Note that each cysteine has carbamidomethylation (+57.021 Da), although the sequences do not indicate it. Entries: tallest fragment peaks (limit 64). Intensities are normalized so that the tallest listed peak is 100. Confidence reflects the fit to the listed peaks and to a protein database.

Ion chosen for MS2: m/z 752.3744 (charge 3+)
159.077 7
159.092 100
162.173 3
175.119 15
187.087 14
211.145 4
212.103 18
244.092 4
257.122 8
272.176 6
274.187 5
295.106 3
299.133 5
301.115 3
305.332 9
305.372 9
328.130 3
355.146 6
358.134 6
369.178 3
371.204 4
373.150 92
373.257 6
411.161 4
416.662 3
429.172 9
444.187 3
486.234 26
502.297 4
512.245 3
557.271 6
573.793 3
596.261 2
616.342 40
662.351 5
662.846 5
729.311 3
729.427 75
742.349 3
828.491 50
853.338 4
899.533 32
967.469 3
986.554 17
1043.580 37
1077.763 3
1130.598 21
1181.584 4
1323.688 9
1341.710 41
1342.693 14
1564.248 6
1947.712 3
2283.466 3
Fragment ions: y1 +R (175.119), y2 +V (274.187), y3 +V (373.257), y4 +E (502.297), y5 +N (616.342), y6 +L (729.427), y7 +V (828.491), y8 +A (899.533), y9 +S (986.554), y10 +G (1043.580), y13 +PNS (1341.710), b3 +DAW (373.150), b4 +I (486.234), b5 +A (557.271), b8 +GGA (742.349), y13-H2O (1323.688), y13-H2O^2 (662.351), y13-NH3^2 (662.846), a2 (159.077), int. PN (212.103), int. NE (244.092), int. AGGA (257.122), int. PNS (299.133), int. GAGD (301.115), imm W (159.092)
Top hit: DAWIAGGAGDPNSGSAVLNEVVR (prob. 0.99)
Theoretical neutral mass: 2254.0978 Da
Intensity explained: 80%
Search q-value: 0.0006
Precursor neutral mass: 2254.101 Da
Residues whose order the peaks leave open: D1-W3, G6-A8, G9-D10, P11-S13

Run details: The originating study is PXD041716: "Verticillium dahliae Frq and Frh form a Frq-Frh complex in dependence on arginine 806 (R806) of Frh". Species of origin: Verticillium dahliae JR2. Sample details: strain: JR2; material: mycelium; medium: simulated xylem medium; time: 2 days; extract: GFP pull-down eluate. The digest was prepared with trypsin. Spectra from Q Exactive HF. Multiply charged fragments may be listed at their singly charged m/z, since the data were charge-deconvoluted.